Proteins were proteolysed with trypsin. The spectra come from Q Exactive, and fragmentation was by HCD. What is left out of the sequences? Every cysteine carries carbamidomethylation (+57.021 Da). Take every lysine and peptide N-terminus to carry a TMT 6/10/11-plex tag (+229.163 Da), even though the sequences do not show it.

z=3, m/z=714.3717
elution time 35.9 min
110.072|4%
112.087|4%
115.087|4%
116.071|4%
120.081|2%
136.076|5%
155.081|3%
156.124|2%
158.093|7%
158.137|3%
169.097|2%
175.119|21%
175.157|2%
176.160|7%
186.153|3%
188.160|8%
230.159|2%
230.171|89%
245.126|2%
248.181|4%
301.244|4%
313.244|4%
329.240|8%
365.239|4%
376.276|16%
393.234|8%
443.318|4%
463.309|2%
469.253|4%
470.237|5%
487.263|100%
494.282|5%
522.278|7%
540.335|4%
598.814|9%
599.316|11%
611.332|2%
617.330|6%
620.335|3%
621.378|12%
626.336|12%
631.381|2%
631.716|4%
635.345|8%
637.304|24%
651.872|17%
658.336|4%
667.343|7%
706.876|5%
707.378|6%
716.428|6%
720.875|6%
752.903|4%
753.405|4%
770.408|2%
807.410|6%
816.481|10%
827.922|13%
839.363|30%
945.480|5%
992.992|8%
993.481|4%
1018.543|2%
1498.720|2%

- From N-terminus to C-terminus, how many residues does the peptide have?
  15 residues long.

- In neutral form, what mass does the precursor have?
  Result 2140.093 Da; calc: (m/z − 1.00728) × 3.

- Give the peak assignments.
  {"112.087": "imm. R-NH3", "120.081": "imm. F", "136.076": "imm. Y", "155.081": "int GP", "158.093": "y1-NH3", "169.097": "int PA", "175.119": "y1", "230.171": "tag ion", "245.126": "y2-NH3", "365.239": "a1", "393.234": "b1", "469.253": "y5-H2O", "470.237": "y5-NH3", "487.263": "y5", "494.282": "a2", "522.278": "b2", "598.814": "b6(2+)", "599.316": "b6(2+) isotope", "637.304": "b3", "651.872": "y10(2+)", "720.875": "b8(2+)", "752.903": "y12(2+)", "753.405": "y12(2+) isotope", "770.408": "b9(2+)", "827.922": "b10(2+)", "839.363": "b5", "945.480": "y9"}

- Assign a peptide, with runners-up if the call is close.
  YEDSDKPFVDGPASR, 0.99